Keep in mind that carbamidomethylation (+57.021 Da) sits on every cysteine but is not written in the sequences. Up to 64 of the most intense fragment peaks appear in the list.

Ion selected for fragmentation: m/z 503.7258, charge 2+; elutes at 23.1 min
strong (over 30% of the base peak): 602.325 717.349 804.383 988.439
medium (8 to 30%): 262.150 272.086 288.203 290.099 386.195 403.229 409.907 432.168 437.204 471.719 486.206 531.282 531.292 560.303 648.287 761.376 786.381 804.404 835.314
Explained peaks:
272.086  b3-H2O
288.203  y2
290.099  b3
403.229  y3
437.204  y8-H2O 2+
531.292  y4
602.325  y5
717.349  y6
786.381  y7-H2O
804.383  y7
Peptide candidates:
  DSSDAQDIR, probability 99%
Mods: none
Formula: C38H63N13O19
Matched intensity: 64%
Cleavages seen: 6 of 8
Neutral mass: 1005.437 Da

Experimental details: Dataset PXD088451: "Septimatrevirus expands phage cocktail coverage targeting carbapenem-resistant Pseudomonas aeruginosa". The digesting enzyme was trypsin. These spectra were measured on timsTOF HT.